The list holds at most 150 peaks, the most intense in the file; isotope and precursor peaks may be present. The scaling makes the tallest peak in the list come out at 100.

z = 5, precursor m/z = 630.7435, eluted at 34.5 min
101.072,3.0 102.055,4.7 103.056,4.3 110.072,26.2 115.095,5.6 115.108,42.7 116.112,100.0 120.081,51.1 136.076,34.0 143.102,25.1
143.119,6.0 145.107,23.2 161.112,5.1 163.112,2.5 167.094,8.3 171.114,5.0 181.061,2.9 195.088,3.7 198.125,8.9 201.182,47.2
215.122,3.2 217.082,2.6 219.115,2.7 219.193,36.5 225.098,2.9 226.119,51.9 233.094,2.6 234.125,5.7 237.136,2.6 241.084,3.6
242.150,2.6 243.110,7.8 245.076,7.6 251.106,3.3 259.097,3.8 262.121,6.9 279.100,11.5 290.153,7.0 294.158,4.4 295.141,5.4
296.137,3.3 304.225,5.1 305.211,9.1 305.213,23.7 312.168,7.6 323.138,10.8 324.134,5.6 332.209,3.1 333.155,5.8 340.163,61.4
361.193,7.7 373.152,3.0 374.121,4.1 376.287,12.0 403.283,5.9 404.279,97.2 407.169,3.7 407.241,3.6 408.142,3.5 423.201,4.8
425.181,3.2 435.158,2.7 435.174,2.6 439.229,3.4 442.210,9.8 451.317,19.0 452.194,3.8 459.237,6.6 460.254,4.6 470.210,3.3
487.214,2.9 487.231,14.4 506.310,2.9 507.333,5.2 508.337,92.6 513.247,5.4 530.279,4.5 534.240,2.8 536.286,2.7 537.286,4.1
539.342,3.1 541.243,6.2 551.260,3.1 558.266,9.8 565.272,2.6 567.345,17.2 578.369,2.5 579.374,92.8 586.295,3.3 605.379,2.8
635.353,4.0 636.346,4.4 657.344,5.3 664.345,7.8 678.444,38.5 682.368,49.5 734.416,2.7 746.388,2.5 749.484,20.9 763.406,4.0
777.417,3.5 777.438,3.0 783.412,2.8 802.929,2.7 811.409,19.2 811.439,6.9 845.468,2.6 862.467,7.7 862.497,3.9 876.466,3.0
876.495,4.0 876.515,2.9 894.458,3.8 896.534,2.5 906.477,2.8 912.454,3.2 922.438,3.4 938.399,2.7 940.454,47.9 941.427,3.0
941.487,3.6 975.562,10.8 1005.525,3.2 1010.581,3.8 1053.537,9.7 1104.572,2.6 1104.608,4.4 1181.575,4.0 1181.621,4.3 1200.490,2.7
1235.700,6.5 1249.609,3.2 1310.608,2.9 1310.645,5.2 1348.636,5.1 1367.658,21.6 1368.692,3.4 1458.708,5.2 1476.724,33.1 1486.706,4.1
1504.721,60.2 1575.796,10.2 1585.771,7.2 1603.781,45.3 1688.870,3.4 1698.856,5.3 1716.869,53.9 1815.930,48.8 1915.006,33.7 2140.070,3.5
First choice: (itraq8)-VYDEELQEGHVLVVPQNFAVAGK(itraq8)
Confidence in the match: almost certain
Alternative assignments: n/a
Modifications: an iTRAQ 8-plex tag on the N-terminus and an iTRAQ 8-plex tag on K23
Formula: C129[13C]14H225N35[15N]2O42
Calculated mass: 3148.7018 Da
Share of listed intensity explained: 69%
Bond coverage: 19 of 22
Measured neutral mass: 3148.681 Da
Peak assignments: Q immonium at 101.072 | E immonium at 102.055 | H immonium at 110.072 | reporter ion at 115.108 | reporter ion at 116.112 | Y immonium at 136.076 | internal GH-CO at 167.094 | internal GH at 195.088 | internal PQ-CO at 198.125 | internal DE-CO at 217.082 | internal PQ at 226.119 | internal LQ at 242.150 | internal QN at 243.110 | internal DE at 245.076 | whole tag at 305.213 | internal NFA at 333.155 | internal PQN at 340.163 | internal DEE at 374.121 | a1 at 376.287 | b1 at 404.279 | internal GHVL at 407.241 | internal YDE at 408.142 | internal EGHV at 423.201 | internal VPQN at 439.229 | y1 at 451.317 | internal PQNF at 487.231 | y2 at 508.337 | a2 at 539.342 | internal PQNFA at 558.266 | b2 at 567.345 | y3 at 579.374 | y4 at 678.444 | b3 at 682.368 | y5 at 749.484 | a4 at 783.412 | b4 at 811.409 | a5 at 912.454 | b5-H2O at 922.438 | b5 at 940.454 | y7 at 1010.581 | b6 at 1053.537 | y9 at 1235.700 | b8 at 1310.645 | b9 at 1367.658 | a10 at 1476.724 | b10-H2O at 1486.706 | b10 at 1504.721 | a11 at 1575.796 | b11-H2O at 1585.771 | b11 at 1603.781 | a12 at 1688.870 | b12-H2O at 1698.856 | b12 at 1716.869 | b13 at 1815.930 | b14 at 1915.006

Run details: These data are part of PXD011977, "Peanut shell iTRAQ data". The sample was sourced from Arachis hypogaea. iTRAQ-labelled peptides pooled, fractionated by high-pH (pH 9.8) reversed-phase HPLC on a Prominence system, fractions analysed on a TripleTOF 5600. Experimental condition: run type: fraction series; material: shell; extract: high-pH reversed-phase peptide fraction; itraq channels: mixed treatment conditions. Digestion enzyme: trypsin. Data acquired on TripleTOF 5600.